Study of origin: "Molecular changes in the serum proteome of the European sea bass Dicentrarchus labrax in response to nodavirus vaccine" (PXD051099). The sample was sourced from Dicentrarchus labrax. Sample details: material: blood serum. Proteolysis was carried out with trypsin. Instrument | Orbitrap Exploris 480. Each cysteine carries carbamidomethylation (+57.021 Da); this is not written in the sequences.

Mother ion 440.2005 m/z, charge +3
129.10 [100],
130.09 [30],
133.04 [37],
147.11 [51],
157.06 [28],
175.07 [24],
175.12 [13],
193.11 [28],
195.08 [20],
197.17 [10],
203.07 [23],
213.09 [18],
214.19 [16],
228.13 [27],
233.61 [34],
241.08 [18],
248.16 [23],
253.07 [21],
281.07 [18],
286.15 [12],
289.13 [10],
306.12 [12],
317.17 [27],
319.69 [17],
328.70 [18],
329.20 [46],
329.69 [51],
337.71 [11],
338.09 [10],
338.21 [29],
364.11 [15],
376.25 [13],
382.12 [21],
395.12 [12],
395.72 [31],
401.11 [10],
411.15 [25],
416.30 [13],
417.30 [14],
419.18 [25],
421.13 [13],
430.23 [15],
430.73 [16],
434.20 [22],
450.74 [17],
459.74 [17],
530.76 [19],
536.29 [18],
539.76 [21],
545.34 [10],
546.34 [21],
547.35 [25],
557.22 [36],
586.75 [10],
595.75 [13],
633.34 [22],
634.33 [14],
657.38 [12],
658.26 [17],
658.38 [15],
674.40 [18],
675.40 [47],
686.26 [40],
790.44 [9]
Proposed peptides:
1) [-17.0265]-QECREPCKTK (confidence 99%)
PTMs: cyclisation to pyroglutamate on the N-terminus | Precursor mass error: -0.7 ppm | Share of listed intensity explained: 40% | Backbone bonds with an ion: 8 of 9 | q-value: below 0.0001 | Measured neutral mass: 1317.580 Da
Assigned peaks: 129.10 [y1-H2O] | 130.09 [y1-NH3] | 133.04 [imm C(cam)] | 147.11 [y1] | 213.09 [a2] | 241.08 [b2] | 248.16 [y2] | 317.17 [y5^2] | 376.25 [y3] | 401.11 [b3] | 434.20 [prec-H2O^3] | 450.74 [y7-H2O^2] | 459.74 [y7^2] | 530.76 [y8-H2O^2] | 536.29 [y4] | 539.76 [y8^2] | 557.22 [b4] | 586.75 [b9^2] | 633.34 [y5] | 658.26 [a5] | 686.26 [b5]